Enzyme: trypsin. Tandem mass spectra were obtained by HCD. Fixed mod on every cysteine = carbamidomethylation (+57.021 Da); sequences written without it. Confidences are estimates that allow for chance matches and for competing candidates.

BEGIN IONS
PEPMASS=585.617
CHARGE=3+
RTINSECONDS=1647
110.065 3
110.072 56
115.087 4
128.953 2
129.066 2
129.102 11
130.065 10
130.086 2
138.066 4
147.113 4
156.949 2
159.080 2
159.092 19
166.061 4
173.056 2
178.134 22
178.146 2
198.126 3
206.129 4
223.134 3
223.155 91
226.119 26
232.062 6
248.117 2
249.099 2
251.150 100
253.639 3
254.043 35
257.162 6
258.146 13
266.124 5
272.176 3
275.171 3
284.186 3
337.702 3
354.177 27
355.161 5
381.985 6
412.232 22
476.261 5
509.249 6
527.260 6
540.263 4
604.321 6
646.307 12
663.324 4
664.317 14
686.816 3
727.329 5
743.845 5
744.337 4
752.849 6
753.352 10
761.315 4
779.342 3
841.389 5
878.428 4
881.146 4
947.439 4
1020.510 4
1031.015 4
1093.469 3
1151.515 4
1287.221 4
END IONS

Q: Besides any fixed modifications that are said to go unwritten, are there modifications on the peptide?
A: Yes. The peptide carries the following: deamidation on N11.

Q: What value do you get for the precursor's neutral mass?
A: Applying (m/z − 1.00728) × 3 yields 1753.829 Da.

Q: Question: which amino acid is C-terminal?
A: Lysine, K.

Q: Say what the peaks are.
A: Imm-H (110.072); y1-H2O+ (129.102); y1-NH3+ (130.086); y1+ (147.113); Imm-W (159.092); a2+ (223.155); internal-PQ (226.119); b2+ (251.150); y2-H2O+ (257.162); y2-NH3+ (258.146); internal-HQ (266.124); y2+ (275.171); internal-PQQ (354.177); y3+ (412.232); b4+ (476.261); y4-H2O+ (509.249); y4+ (527.260); b5+ (604.321); y5+ (664.317); y12-H2O++ (743.845); y12-NH3++ (744.337); y12++ (752.849); y6+ (779.342); y8-H2O+ (947.439); y9+ (1151.515)

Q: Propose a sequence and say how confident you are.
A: HLPQQWSVDHN(deam)HQK, 0.99

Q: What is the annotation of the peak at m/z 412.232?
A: m/z 412.232 is labelled y3+, which refers to the last 3 residues (HQK), charge 1+.

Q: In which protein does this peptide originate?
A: Exonuclease 3'-5' domain-containing protein 2 (EXD2, Q9NVH0), residues 594 to 607.

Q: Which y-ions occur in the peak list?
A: y1, y2, y3, y4, y5, y6, y9 and y12.

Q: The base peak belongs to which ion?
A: Ion: b2+. m/z: 251.150. Corresponds to the first 2 residues (HL), charge 1+.